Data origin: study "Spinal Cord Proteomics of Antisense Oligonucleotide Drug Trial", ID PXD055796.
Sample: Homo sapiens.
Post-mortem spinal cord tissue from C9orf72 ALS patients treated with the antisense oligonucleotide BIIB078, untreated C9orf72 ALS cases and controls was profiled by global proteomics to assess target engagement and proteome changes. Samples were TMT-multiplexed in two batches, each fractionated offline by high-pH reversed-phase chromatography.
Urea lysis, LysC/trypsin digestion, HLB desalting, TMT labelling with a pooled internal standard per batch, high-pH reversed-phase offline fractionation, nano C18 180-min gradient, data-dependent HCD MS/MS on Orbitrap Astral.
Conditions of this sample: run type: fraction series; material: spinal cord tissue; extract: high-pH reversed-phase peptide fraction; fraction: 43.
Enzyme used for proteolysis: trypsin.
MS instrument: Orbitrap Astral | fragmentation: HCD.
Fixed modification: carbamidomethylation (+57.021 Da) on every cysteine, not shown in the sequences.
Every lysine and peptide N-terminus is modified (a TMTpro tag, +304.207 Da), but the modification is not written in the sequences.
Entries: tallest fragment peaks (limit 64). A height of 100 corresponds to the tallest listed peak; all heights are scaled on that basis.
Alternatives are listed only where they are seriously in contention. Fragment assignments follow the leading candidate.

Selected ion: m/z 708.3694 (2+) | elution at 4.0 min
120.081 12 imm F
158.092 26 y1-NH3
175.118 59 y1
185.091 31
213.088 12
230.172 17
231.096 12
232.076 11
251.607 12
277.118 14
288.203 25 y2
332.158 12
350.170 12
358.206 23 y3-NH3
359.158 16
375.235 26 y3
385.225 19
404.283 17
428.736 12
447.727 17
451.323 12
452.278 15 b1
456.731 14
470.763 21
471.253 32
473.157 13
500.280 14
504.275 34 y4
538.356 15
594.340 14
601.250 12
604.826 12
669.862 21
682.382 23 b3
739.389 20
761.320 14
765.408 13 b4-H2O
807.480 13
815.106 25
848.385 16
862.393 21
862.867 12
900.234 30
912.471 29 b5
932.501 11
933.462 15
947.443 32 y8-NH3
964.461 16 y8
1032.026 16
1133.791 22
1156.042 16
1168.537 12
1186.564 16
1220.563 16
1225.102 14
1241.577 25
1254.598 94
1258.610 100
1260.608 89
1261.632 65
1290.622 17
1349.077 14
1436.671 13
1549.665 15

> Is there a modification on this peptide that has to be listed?
Negative.

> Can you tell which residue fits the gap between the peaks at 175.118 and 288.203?
The match is leucine or isoleucine (L/I): gap 113.085, residue mass 113.084.

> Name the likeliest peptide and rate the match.
FETTEESLR
Estimated confidence: 99%